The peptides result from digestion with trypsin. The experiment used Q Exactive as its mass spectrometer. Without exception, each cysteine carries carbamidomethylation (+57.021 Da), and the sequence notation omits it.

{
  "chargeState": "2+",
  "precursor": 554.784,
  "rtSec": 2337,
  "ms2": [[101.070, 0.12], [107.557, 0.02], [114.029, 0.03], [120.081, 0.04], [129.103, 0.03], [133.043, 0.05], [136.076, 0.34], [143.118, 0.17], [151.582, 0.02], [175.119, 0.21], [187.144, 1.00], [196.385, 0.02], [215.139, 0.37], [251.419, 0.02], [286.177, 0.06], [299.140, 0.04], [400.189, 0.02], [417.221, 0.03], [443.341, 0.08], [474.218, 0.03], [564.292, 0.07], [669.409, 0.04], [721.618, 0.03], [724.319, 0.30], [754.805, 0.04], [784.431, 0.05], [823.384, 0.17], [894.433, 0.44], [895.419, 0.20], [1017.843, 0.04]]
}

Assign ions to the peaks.
187.144 a2 | 894.433 y7 | 215.139 b2 | 724.319 y5 | 175.119 y1 | 823.384 y6 | 101.070 imm(Q) | 564.292 y4 | 286.177 b3 | 133.043 imm(C(cam)) | 120.081 imm(F) | 417.221 y3 | 400.189 y3-NH3

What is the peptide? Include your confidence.
TLAVCFQNR (0.99)

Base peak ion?
The m/z 187.144 peak is a2, meaning the first 2 residues (TL), charge 1+, minus CO.

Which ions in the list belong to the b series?
b2 and b3.